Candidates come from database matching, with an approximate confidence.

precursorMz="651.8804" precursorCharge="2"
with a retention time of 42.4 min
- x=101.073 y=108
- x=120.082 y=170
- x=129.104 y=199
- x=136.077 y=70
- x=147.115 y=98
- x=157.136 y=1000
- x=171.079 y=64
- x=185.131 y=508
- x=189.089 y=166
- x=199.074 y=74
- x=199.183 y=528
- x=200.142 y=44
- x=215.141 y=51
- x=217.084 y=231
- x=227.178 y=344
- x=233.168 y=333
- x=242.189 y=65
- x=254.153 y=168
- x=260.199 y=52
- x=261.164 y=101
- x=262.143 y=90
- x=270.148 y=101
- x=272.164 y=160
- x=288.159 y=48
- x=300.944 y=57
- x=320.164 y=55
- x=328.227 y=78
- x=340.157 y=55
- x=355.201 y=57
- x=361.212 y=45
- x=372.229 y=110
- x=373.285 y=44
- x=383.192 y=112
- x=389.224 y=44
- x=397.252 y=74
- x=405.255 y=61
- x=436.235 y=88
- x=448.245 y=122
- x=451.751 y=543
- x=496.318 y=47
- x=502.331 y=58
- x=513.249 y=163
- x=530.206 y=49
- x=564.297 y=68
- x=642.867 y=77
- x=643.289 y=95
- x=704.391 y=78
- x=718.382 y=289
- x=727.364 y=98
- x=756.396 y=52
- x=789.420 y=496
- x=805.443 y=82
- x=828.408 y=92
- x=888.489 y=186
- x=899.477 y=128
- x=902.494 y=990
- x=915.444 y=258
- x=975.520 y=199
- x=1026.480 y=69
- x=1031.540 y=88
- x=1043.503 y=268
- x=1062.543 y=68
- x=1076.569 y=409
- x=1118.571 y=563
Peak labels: {"147.115": "y1", "262.143": "y2", "361.212": "y3", "448.245": "y4", "718.382": "y7", "789.420": "y8", "888.489": "y9", "975.520": "y10", "1076.569": "y11", "227.178": "b2", "328.227": "b3", "129.104": "y1-H2O", "436.235": "y9-NH3++", "397.252": "b4-H2O", "496.318": "b5-H2O", "199.183": "a2", "642.867": "prec-H2O++", "270.148": "int(TSV-H2O)", "288.159": "int(TSV)"}
Peptide call: LLTSVAGNVSVDK
Match confidence: probable
Modified residues: none; Elemental formula: C56H99N15O20; Calculated mass: 1301.7191 Da; Error: +20.8 ppm; Matched intensity: 31%; Backbone bonds with an ion: 9 of 12; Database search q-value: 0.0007; Observed mass: 1301.746 Da; Order taken from the database: G7-V9
Apparently also in the isolation window: AISEPTSDEILK, charge 2, m/z 651.85; its peaks: b2 185.131, y2 260.199, b3 272.164, y3 373.285, y4 502.331, y6 704.391, y7 805.443, y8 902.494, y9 1031.540, b10 1043.503, y10 1118.571

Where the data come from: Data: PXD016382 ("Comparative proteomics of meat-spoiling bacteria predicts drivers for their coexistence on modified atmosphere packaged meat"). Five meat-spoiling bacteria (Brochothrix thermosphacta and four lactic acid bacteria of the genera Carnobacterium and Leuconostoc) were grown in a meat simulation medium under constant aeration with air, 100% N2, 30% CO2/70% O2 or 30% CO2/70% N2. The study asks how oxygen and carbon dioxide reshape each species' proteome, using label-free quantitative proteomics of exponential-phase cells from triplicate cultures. Sample details: material: bacterial cells; medium: meat simulation medium; time: exponential growth phase. The proteins underwent trypsin digestion. The measurements used Q Exactive HF-X as the mass spectrometer and HCD for fragmentation.